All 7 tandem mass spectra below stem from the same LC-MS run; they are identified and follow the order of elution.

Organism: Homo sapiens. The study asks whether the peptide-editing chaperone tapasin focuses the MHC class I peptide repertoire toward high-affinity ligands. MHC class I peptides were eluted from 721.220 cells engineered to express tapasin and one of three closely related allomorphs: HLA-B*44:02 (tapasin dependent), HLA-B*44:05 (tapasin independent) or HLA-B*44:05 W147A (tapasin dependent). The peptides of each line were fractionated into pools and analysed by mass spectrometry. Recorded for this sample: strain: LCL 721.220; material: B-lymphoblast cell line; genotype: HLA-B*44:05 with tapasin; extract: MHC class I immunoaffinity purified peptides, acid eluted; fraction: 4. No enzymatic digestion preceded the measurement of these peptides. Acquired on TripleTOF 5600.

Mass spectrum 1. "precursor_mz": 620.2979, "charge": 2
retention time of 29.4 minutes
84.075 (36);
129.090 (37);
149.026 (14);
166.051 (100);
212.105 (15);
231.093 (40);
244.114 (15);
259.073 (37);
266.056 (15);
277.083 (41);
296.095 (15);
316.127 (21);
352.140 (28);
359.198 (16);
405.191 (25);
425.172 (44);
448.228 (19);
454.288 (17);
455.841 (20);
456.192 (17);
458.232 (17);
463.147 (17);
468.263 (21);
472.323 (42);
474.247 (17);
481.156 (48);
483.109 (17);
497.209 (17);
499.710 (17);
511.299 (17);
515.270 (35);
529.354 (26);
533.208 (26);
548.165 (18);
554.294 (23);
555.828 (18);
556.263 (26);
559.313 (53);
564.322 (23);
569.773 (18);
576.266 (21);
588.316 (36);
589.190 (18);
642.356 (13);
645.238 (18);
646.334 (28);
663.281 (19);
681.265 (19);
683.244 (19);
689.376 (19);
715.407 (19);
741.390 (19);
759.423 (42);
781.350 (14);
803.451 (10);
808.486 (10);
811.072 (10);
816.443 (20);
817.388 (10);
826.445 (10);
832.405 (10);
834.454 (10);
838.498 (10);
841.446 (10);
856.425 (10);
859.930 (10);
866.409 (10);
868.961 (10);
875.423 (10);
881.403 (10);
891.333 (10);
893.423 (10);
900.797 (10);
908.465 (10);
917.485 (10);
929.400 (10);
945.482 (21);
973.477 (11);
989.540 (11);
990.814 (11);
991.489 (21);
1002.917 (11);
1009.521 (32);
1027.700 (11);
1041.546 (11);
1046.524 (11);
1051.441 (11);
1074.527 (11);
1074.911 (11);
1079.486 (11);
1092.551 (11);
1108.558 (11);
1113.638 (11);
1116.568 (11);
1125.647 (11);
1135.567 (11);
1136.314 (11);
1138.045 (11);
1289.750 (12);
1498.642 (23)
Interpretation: TEKLSSLGEEM[+15.9949] (confident, 99%)
Organism: Homo sapiens
Marked peaks: [(166.051, "y1"), (231.093, "b2"), (277.083, "y2-H2O"), (359.198, "b3"), (463.147, "y4-H2O"), (481.156, "y4"), (559.313, "b5"), (569.773, "y10^2"), (646.334, "b6"), (681.265, "y6"), (759.423, "b7"), (816.443, "b8"), (817.388, "y8-CH4SO"), (881.403, "y8"), (917.485, "a9"), (945.482, "b9"), (991.489, "y9-H2O"), (1074.527, "b10")]

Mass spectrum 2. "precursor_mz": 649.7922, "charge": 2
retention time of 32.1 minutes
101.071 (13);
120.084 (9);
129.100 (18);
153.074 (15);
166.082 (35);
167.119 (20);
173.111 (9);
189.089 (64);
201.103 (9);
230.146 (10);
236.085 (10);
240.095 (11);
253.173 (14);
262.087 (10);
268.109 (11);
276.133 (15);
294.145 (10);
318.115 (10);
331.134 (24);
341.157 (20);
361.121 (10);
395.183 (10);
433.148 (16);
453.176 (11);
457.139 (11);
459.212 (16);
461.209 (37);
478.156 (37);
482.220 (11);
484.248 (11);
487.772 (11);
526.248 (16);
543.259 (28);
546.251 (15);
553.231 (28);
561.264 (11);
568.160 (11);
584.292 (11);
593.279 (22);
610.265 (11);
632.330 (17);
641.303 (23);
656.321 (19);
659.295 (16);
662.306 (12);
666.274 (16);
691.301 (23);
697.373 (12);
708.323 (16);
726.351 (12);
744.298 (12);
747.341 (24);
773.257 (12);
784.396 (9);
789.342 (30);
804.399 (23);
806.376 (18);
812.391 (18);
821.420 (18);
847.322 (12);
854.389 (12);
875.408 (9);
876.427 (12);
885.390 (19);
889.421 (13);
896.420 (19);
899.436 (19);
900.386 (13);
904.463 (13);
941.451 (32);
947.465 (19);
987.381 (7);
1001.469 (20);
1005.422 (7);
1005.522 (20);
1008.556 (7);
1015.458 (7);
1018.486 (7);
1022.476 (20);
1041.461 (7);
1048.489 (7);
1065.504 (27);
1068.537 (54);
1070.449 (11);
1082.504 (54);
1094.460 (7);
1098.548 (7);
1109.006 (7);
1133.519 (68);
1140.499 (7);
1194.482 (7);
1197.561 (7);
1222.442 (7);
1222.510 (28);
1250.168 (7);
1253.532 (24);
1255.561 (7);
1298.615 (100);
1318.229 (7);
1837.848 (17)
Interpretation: SENM[+15.9949]IREEQF (confident, 99%)
Organism: Homo sapiens
Marked peaks: [(101.071, "immonium Q"), (166.082, "y1"), (189.089, "a2"), (276.133, "y2-H2O"), (294.145, "y2"), (478.156, "b4"), (691.301, "y5-NH3"), (708.323, "y5"), (747.341, "b6"), (804.399, "y6-NH3"), (821.420, "y6"), (1005.422, "b8"), (1018.486, "y8-CH4SO"), (1082.504, "y8"), (1194.482, "y9-NH3")]

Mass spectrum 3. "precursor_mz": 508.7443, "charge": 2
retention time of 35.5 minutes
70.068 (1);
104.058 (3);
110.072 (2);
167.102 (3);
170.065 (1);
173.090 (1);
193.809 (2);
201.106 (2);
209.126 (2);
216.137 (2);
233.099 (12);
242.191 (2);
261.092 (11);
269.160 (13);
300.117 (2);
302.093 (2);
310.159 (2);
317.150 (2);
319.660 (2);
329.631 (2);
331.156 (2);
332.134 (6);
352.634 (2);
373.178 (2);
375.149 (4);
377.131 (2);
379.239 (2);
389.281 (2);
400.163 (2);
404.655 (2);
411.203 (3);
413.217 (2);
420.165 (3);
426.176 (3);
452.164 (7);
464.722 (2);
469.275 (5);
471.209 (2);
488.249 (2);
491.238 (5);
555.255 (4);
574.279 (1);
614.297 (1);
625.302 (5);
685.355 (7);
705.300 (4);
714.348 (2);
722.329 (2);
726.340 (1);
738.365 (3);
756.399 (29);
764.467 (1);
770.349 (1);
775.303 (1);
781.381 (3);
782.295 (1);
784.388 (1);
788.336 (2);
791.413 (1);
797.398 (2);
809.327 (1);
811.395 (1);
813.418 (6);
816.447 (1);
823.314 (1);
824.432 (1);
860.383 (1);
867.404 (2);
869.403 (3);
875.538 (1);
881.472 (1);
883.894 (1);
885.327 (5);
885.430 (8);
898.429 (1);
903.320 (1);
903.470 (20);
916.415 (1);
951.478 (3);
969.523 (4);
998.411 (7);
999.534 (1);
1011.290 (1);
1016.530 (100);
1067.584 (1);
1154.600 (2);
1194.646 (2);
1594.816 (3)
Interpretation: MEASETVHL (confident, 99%)
Organism: Homo sapiens
Marked peaks: [(110.072, "immonium H"), (233.099, "a2"), (261.092, "b2"), (269.160, "y2"), (332.134, "b3"), (469.275, "y4"), (685.355, "y6"), (738.365, "y7-H2O"), (756.399, "y7"), (867.404, "y8-H2O"), (885.430, "y8")]

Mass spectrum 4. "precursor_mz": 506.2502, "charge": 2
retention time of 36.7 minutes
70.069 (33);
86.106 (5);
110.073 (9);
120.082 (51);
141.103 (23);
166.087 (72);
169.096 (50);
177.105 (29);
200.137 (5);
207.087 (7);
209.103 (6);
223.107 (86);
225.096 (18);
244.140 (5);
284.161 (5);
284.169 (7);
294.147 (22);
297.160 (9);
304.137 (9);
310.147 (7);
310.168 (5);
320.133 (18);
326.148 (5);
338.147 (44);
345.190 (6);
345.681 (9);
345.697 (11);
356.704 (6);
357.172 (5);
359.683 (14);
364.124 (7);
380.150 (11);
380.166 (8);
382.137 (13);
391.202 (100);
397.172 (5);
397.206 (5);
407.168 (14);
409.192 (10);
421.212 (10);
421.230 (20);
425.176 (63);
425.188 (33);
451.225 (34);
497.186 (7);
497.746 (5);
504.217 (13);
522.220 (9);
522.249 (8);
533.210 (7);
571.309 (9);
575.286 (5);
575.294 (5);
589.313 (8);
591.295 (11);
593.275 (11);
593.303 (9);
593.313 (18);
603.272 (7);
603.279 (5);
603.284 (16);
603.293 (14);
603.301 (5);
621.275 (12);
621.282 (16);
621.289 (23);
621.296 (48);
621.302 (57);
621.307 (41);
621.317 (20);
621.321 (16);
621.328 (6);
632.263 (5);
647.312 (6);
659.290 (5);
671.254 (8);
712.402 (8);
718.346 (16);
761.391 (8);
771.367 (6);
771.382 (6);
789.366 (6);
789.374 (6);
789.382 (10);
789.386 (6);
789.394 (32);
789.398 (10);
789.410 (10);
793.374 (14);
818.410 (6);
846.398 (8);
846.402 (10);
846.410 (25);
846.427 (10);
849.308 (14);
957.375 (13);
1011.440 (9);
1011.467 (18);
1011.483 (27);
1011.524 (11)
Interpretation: AEHSPVPAGF (confident, 99%)
Organism: Homo sapiens
Marked peaks: [(110.073, "immonium H"), (120.082, "immonium F"), (166.087, "y1"), (223.107, "y2"), (284.161, "int SPV"), (294.147, "y3"), (310.147, "a3"), (320.133, "b3-H2O"), (338.147, "b3"), (359.683, "b7^2"), (391.202, "y4"), (397.206, "y8-H2O^2"), (407.168, "b4-H2O"), (425.176, "b4"), (504.217, "b5-H2O"), (593.303, "a6"), (603.293, "b6-H2O"), (621.302, "b6"), (718.346, "b7"), (761.391, "a8"), (771.382, "b8-H2O"), (789.386, "b8"), (846.410, "b9")]

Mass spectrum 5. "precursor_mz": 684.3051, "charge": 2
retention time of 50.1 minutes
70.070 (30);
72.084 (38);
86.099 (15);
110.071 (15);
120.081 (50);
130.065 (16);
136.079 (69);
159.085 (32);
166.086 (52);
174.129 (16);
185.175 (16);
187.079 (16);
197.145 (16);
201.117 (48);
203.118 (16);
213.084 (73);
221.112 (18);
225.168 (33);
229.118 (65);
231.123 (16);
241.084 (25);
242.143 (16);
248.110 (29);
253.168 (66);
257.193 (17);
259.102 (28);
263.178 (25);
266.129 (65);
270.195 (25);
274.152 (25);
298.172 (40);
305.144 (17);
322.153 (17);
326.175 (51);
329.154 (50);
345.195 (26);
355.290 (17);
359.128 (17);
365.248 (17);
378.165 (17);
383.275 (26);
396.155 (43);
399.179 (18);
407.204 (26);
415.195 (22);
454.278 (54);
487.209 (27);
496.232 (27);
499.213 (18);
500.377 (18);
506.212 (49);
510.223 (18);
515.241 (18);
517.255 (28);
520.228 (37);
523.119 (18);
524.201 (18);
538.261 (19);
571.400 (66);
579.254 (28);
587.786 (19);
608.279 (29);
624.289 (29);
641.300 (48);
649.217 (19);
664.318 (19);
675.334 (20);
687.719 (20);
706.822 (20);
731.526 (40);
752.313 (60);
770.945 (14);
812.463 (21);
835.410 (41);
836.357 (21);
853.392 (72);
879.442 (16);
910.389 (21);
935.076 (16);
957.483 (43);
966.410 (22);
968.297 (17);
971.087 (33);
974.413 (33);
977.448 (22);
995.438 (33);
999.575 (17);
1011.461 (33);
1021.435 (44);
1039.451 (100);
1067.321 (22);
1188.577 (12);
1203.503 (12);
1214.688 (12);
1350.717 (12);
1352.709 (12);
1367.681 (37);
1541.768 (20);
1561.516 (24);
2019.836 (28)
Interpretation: VEEEHQTWYF (confident, 98%)
Organism: Homo sapiens
Marked peaks: [(110.071, "immonium H"), (120.081, "immonium F"), (166.086, "y1"), (229.118, "b2"), (329.154, "y2"), (487.209, "b4"), (520.228, "b8^2"), (752.313, "b6"), (1021.435, "b8-H2O"), (1039.451, "b8")]

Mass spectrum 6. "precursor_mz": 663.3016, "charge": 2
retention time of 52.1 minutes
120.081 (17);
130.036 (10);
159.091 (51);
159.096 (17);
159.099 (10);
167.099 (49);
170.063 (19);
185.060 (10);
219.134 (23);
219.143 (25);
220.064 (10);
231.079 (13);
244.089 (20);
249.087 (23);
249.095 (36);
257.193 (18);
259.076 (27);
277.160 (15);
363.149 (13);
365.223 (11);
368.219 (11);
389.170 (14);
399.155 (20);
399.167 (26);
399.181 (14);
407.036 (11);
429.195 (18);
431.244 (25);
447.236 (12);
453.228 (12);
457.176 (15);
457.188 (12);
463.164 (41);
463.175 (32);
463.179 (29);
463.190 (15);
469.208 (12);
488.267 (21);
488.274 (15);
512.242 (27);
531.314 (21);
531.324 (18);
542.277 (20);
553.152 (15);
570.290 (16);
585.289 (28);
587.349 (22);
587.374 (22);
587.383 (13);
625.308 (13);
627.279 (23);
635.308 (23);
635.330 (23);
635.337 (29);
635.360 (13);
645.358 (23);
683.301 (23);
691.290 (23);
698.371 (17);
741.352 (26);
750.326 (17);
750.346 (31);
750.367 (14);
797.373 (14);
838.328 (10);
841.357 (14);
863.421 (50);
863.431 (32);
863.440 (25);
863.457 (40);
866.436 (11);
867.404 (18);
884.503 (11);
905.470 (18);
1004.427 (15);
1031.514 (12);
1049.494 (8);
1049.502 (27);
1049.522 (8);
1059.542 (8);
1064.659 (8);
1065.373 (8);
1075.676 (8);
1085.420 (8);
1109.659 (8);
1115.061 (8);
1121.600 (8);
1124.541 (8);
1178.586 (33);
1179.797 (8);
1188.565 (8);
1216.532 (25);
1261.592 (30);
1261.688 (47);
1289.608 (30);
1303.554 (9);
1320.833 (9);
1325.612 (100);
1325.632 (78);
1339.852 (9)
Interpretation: M[+15.9949]EWLDFGHKF (probable, 90%)
Organism: Homo sapiens
Marked peaks: [(120.081, "immonium F"), (159.091, "immonium W"), (249.087, "a2"), (259.076, "b2-H2O"), (277.160, "y2-NH3"), (399.167, "b3-CH4SO"), (431.244, "y3"), (463.164, "b3"), (488.267, "y4"), (627.279, "b5-CH4SO"), (635.330, "y5"), (750.367, "y6"), (838.328, "b6"), (863.440, "y7"), (1031.514, "y8-H2O"), (1049.522, "y8"), (1178.586, "y9")]

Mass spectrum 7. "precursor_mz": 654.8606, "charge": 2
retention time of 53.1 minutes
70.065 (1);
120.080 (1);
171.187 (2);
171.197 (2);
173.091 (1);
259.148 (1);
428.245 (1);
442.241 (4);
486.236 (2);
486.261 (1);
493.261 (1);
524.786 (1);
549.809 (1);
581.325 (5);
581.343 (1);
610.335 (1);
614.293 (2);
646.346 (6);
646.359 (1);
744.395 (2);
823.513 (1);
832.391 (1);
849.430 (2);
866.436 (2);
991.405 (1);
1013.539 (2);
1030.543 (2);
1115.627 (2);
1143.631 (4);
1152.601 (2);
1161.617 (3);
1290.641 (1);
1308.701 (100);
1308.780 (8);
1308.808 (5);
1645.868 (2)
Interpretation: REAEQLRFLF (probable, 90%)
Organism: Homo sapiens
Marked peaks: [(120.080, "immonium F"), (442.241, "b7^2"), (486.236, "b4"), (614.293, "b5"), (646.346, "p-NH3^2"), (866.436, "b7-NH3"), (1030.543, "b8"), (1115.627, "a9"), (1143.631, "b9"), (1152.601, "y9"), (1308.701, "p")]